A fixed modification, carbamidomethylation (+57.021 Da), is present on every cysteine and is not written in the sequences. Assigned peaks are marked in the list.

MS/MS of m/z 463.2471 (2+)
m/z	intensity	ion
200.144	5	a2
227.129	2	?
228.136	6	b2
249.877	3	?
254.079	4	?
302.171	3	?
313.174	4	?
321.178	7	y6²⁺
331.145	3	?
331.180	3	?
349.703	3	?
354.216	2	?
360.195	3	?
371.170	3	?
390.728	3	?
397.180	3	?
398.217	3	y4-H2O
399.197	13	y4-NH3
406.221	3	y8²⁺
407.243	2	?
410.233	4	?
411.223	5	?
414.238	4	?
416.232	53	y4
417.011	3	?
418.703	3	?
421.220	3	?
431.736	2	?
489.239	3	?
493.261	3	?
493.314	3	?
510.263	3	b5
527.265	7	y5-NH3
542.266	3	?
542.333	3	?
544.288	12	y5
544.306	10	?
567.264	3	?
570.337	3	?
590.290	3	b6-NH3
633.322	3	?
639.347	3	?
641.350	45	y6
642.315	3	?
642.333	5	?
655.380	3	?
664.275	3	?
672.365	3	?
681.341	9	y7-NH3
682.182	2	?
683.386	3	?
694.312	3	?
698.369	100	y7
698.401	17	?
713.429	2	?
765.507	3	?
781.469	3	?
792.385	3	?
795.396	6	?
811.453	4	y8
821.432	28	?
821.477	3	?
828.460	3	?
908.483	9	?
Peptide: NLGPQPGSR, probability 0.99
Monoisotopic mass: 924.4777 Da | Precursor mass error: +2.1 ppm | Backbone bonds with an ion: 5 of 8 | Order not fixed by the main ion series: P6-R9

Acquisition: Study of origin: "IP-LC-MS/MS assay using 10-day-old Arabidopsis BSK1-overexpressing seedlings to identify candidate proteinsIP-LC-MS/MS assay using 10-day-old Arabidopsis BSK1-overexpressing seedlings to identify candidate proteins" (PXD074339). Sample from Arabidopsis thaliana. Sample conditions: material: seedlings; time: 10 days; extract: anti-GFP immunoprecipitation. The protease used was trypsin. Fragment spectra were generated by CID and measured on timsTOF Pro.